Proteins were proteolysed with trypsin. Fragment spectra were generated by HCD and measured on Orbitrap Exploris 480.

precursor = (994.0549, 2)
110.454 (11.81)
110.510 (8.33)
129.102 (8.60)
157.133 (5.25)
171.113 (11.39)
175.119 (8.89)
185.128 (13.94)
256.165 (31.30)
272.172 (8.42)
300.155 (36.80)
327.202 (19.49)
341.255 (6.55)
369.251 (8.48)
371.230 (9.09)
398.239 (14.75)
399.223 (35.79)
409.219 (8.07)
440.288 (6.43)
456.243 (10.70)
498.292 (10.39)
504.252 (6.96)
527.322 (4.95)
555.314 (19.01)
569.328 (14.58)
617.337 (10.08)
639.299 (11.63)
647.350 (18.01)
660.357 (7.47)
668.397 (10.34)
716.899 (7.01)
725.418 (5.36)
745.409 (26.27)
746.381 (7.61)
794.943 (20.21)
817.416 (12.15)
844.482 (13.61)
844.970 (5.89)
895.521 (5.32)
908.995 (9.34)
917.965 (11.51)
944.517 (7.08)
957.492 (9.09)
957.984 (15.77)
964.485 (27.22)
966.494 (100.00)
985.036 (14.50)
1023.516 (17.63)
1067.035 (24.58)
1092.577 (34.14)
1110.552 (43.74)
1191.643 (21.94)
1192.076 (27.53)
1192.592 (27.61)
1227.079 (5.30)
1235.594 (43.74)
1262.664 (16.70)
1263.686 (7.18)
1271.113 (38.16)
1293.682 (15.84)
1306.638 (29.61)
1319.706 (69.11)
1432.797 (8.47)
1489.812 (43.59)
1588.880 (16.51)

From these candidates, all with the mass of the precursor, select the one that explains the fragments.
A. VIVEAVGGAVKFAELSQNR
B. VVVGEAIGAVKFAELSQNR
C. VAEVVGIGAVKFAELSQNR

Which one? C, VAEVVGIGAVKFAELSQNR. How many b and y ions does each candidate match? 15 for A, 18 for B and 27 for C.

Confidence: 99%
What each peak is: b2 171.113 | y1 175.119 | b3 300.155 | VGIG internal 327.202 | a4 371.230 | b4 399.223 | b5 498.292 | y4 504.252 | a6 527.322 | b6 555.314 | y5 617.337 | y12^2 660.357 | b7 668.397 | y13^2 716.899 | b8 725.418 | y14^2 745.409 | y6 746.381 | y15^2 794.943 | y7 817.416 | y16^2 844.482 | b10 895.521 | y17^2 908.995 | y18^2 944.517 | y8 964.485 | y9 1092.577 | y10 1191.643 | y12 1319.706 | y13 1432.797 | y14 1489.812 | y15 1588.880
Further peaks fit a co-eluting peptide: IAALAASYSSNPPTEVDGVTVSGIRDFSR (3+, m/z 994.18): b2 185.128 | b3 256.165 | b4 369.251 | y3 409.219 | b5 440.288 | y12 1293.682